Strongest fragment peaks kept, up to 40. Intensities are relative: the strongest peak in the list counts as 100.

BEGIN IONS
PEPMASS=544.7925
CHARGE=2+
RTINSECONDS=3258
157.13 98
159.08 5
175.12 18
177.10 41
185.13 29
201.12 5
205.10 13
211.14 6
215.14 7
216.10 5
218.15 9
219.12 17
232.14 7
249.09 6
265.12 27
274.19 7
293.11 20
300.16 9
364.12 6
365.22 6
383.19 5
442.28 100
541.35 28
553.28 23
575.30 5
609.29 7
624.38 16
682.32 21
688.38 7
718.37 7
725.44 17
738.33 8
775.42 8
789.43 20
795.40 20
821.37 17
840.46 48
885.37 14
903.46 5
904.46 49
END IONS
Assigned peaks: 175.12 [y_1 +R], 232.14 [y_2 +G], 442.28 [y_4 +PI], 541.35 [y_5 +V], 688.38 [y_6 +M[Oxidation]], 789.43 [y_7 +T], 904.46 [y_8 +D], 185.13 [b_2 +AI], 300.16 [b_3 +D], 624.38 [y_6-CH4SO], 725.44 [y_7-CH4SO], 840.46 [y_8-CH4SO], 383.19 [b_4-H2O], 157.13 [a_2], 211.14 [internal-PI], 249.09 [internal-TM[Oxidation]], 364.12 [internal-DTM[Oxidation]]
Proposed peptide: AIDTM[Oxidation]VPIGR
Est. probability: 0.99
Molecular formula: C46H81N13O15S
Theoretical neutral mass: 1087.5696 Da
Mass error: +0.8 ppm
Intensity explained: 61%
Backbone bonds with an ion: 7 of 9
Neutral mass: 1087.570 Da
Residues the ladder does not order: A1-I2, P7-I8

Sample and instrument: Cleaved with trypsin. The spectra were recorded on Q Exactive.